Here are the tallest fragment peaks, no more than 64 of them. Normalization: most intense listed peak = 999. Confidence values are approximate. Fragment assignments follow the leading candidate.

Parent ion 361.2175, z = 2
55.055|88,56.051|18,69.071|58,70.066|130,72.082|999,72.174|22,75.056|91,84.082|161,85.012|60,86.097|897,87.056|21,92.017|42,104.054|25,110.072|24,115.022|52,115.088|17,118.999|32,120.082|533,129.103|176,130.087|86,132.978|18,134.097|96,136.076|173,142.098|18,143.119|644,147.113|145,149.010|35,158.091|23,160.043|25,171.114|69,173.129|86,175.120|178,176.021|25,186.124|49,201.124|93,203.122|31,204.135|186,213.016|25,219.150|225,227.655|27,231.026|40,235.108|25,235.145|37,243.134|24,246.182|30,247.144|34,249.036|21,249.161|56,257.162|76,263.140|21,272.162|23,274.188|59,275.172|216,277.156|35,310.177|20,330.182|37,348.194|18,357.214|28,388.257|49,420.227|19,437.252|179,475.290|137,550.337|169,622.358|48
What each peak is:
mz,ion
72.082,Imm-V
84.082,Imm-K-NH3
86.097,Imm-L/I
120.082,Imm-F
129.103,y1-H2O
130.087,y1-NH3
147.113,y1
173.129,internal-SL-CO
186.124,y2-H2O
201.124,internal-SL
204.135,y2
219.150,a2
235.108,internal-FS
247.144,b2
257.162,y3-H2O
272.162,internal-SLA
275.172,y3
330.182,internal-FSL-H2O
348.194,internal-FSL
388.257,y4
475.290,y5
622.358,y6
Peptide call: VFSLAGK
ID confidence: 0.99
Could also be: none close
Modifications: none
Elemental formula: C34H56N8O9
Precursor error: +4.7 ppm
Bond coverage: 6 of 6
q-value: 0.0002
Source protein: NADP-reducing hydrogenase subunit HndC (nuoF, Q1PW49)
Residues: 350-356
Species: Kuenenia stuttgartiensis

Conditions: The study covers Candidatus Kuenenia stuttgartensis and Candidatus Brocadia sapporoensis. Sample conditions: material: enrichment culture biomass. Enzyme used for proteolysis: trypsin. Precursors were fragmented using HCD; instrument: Q Exactive.